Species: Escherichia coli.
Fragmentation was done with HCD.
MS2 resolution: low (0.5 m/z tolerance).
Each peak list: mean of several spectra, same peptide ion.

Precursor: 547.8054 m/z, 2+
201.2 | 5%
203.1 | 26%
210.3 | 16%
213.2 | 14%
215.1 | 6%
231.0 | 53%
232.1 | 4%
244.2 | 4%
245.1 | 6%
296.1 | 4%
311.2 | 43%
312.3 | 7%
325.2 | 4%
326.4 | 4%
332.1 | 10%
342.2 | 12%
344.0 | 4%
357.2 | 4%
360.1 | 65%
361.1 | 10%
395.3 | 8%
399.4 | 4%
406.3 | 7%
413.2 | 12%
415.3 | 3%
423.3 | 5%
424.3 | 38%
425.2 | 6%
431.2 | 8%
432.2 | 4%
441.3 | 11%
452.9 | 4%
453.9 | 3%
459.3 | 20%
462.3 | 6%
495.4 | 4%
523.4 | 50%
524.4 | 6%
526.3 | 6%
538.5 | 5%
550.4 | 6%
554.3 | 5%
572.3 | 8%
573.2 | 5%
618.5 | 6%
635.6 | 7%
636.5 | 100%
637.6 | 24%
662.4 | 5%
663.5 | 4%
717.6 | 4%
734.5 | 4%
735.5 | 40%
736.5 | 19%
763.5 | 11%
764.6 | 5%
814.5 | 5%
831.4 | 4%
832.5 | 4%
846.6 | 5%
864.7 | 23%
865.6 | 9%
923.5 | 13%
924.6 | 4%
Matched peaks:
203.1	a2
213.2	b2-H2O
231.0	b2
332.1	a3
342.2	b3-H2O
360.1	b3
361.1	b3 M+1
406.3	y4-H2O
424.3	y4
425.2	y4 M+1
431.2	a4
441.3	b4-H2O
459.3	b4
523.4	y5
524.4	y5 M+1
554.3	b5-H2O
572.3	b5
618.5	y6-H2O
636.5	y6
637.6	y6 M+1
717.6	y7-H2O
735.5	y7
736.5	y7 M+1
846.6	y8-H2O
864.7	y8
865.6	y8 M+1
Candidate peptides:
  DDEVIVL(+6.02)TGK, probability 0.99
PTMs: a heavy SILAC label on L7
Calculated monoisotopic mass: 1093.5962 Da
Explained intensity: 70%
Protein match: Large ribosomal subunit protein uL24 (rplX, P60624)
Organism: Escherichia coli